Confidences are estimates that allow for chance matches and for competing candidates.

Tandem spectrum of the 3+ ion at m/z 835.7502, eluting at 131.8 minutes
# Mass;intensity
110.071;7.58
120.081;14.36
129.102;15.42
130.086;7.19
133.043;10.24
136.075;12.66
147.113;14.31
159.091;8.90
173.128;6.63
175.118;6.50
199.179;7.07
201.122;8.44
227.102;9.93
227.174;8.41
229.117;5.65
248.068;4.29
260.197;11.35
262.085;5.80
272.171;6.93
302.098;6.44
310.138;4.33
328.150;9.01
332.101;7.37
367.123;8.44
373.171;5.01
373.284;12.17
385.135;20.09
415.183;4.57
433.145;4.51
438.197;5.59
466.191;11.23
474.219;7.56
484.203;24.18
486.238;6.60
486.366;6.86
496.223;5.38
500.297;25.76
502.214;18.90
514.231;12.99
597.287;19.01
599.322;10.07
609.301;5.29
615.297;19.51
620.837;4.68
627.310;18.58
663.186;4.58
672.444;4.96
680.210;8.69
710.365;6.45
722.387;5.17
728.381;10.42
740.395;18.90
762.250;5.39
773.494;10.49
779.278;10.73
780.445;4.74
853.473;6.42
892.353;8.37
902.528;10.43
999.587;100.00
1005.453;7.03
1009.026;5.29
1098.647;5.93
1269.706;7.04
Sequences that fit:
1. EGDTVIISC(+57.02)TC(+57.02)GNVPETWIILK - 99%
Mods: carbamidomethylation on C9 and carbamidomethylation on C11
Calculated mass: 2504.2291 Da
Cleavages seen: 13 of 21
Protein match: Vascular cell adhesion protein 1 (Vcam1, P29533)
Location: 615-636
Protein's organism: Mus musculus
Precursor neutral mass: 2504.229 Da
Fragment annotation: y1 147.113 | y2 260.197 | y3 373.284 | y4 486.366 | y5 672.444 | y6 773.494 | y7 902.528 | y8 999.587 | y8++ 500.297 | y9 1098.647 | b3 302.098 | b5 502.214 | b6 615.297 | b7 728.381 | y1-H2O 129.102 | y1-NH3 130.086 | b4-H2O 385.135 | b5-H2O 484.203 | b6-H2O 597.287 | b7-H2O 710.365 | a5 474.219 | internal TV-CO 173.128 | internal II-CO 199.179 | internal TV 201.122 | internal PE 227.102 | internal II 227.174 | internal SC(+57.02) 248.068 | internal C(+57.02)T 262.085 | internal PET-H2O 310.138 | internal PET 328.150 | internal C(+57.02)GN 332.101 | internal GDTV 373.171 | internal PETW 514.231 | internal PETWI 627.310 | internal PETWII 740.395 | immonium C(cam) 133.043 | immonium W 159.091

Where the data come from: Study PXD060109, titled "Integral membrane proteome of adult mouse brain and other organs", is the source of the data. Taxonomy: Mus musculus. Sample details: genotype: wild type; material: spleen; extract: integral membrane fraction (carbonate-extracted); time: adult. The peptides come from proteins digested with trypsin.